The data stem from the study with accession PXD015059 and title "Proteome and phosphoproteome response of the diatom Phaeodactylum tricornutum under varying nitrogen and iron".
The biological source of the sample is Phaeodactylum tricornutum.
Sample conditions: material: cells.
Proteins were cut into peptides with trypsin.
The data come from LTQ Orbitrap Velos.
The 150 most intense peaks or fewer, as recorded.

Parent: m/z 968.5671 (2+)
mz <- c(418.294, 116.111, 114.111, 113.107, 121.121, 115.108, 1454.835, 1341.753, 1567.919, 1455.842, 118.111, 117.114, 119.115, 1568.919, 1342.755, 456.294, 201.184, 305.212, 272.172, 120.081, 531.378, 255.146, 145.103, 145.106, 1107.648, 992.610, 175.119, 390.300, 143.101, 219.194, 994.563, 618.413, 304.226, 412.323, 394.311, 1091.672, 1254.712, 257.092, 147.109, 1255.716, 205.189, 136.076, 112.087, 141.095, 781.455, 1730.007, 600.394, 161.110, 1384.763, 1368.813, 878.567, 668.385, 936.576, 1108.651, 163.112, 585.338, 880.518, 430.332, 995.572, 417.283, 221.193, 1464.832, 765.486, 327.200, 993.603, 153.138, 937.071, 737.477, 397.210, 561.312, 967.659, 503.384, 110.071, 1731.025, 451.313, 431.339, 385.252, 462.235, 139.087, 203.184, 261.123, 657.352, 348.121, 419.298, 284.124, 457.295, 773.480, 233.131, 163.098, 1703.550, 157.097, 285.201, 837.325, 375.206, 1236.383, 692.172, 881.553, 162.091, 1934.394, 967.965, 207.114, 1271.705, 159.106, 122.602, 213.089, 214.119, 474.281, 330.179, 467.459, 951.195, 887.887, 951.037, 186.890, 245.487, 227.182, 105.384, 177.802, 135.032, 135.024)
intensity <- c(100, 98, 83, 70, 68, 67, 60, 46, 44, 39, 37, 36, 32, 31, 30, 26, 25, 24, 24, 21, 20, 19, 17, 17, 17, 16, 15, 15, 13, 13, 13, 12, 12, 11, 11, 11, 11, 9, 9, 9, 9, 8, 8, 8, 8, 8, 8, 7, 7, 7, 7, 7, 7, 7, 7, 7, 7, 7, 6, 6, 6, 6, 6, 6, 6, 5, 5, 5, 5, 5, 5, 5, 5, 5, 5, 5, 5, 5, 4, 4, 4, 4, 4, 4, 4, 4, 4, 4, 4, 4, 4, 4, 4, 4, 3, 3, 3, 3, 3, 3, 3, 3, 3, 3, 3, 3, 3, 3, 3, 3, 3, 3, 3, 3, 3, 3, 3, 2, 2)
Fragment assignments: 175.119 -> y1 +R, 272.172 -> y2 +P, 385.252 -> y3 +L, 456.294 -> y4 +A, 585.338 -> y5 +E, 418.294 -> b1 +(+304.21)-I, 531.378 -> b2 +I, 618.413 -> b3 +S, 765.486 -> b4 +F, 878.567 -> b5 +L, 992.610 -> b6 +N, 1091.672 -> b7 +V, 255.146 -> y2-NH3, 781.455 -> y7-CH4SO, 994.563 -> y9-CH4SO, 1107.648 -> y10-CH4SO, 1341.753 -> y12-CH4SO, 1454.835 -> y13-CH4SO, 600.394 -> b3-H2O, 390.300 -> a1, 503.384 -> a2, 327.200 -> internal LNV, 348.121 -> internal M(+15.99)EA, 375.206 -> internal FLN, 462.235 -> internal SFLN, 112.087 -> Imm-R-NH3, 305.212 -> tag ion, 113.107 -> reporter, 114.111 -> reporter, 115.108 -> reporter, 116.111 -> reporter, 117.114 -> reporter, 118.111 -> reporter, 119.115 -> reporter, 121.121 -> reporter, 419.298 -> b1 13C, 457.295 -> y4 13C, 995.572 -> y9-CH4SO 13C, 1108.651 -> y10-CH4SO 13C, 1342.755 -> y12-CH4SO 13C, 1455.842 -> y13-CH4SO 13C
Putative peptide: (+304.21)-IISFLNVLM(+15.99)EALPR [confident, 99%]
Formula: C82[13C]7H150N21[15N]O23S; Theoretical neutral mass: 1935.1170 Da; Precursor mass error: +1.4 ppm; Bonds covered: 12 of 13; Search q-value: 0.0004; Protein: USP domain-containing protein (PTTT1_LOCUS12765, A0A8J9T909); Residues: 701-714